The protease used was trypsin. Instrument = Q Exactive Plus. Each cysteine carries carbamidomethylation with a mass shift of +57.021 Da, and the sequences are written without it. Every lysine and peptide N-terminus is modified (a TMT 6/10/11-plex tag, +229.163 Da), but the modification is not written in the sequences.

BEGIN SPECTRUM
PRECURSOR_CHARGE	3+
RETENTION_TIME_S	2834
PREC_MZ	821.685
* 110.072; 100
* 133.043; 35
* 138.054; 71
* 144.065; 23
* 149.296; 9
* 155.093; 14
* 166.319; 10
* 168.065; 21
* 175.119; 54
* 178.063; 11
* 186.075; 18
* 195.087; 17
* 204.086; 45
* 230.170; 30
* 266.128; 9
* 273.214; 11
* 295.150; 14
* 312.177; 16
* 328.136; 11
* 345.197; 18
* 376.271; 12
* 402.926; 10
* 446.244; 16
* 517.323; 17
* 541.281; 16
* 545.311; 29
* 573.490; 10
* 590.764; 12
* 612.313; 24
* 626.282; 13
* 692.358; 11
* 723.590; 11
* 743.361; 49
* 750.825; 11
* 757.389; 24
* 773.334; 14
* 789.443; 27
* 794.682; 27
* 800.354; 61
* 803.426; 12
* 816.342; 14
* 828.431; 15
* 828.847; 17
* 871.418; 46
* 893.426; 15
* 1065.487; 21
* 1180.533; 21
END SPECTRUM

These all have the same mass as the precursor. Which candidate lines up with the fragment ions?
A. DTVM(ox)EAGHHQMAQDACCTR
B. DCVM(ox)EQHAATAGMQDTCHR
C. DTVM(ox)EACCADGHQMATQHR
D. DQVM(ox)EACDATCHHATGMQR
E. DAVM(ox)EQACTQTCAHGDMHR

C, which is DTVM(ox)EACCADGHQMATQHR. Matching b and y ions: 5 for A, 4 for B, 13 for C, 2 for D and 3 for E.

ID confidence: 0.99
Assignments:
  110.072 imm. H
  133.043 imm. C(cam)
  175.119 y1
  195.087 int. GH
  230.170 whole tag
  295.150 y2-NH3
  312.177 y2
  345.197 b1
  446.244 b2
  517.323 a3
  541.281 y4
  545.311 b3
  590.764 y10++
  612.313 y5
  626.282 y11++
  743.361 y6
  757.389 b5-CH4SO
  800.354 parent-CH4SO+++
  828.431 b6-CH4SO
  871.418 y7
  1065.487 y9
  1180.533 y10